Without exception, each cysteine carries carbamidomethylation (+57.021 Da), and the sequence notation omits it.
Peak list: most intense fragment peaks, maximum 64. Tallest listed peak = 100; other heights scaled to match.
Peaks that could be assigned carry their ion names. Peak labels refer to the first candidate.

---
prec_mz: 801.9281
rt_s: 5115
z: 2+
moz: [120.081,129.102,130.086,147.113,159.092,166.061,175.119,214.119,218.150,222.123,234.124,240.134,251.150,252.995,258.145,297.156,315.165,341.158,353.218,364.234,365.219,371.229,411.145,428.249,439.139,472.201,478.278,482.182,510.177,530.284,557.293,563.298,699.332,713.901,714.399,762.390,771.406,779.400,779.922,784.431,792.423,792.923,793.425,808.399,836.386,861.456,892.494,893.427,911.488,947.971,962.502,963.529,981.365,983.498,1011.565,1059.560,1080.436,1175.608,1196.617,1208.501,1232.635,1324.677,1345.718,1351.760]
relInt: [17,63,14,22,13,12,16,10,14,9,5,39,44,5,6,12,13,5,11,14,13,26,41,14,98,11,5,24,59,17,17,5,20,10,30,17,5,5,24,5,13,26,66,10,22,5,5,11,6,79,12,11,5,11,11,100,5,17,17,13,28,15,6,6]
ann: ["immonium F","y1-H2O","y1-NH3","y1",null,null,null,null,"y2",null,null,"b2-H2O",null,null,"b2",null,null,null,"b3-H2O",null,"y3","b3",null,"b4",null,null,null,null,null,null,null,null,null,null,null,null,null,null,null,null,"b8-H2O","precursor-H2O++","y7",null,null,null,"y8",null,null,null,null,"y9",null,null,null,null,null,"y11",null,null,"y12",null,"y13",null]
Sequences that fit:
#1 EKLGPDAVPMTVFAK | secure, 99%
Elemental formula: C73H119N17O21S
Theoretical neutral mass: 1601.8487 Da
Mass error: -4.4 ppm
Matched intensity: 32%
Protein match: Uroporphyrinogen decarboxylase (NEMVEDRAFT_v1g190553, A7SJQ0)
Stretches of unproven order: E1-K2, P5-D6, P9-V12

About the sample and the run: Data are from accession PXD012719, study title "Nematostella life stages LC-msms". The biological material was derived from Nematostella vectensis. The proteins had been digested by trypsin. Fragmentation was carried out by HCD, with Q Exactive as the instrument.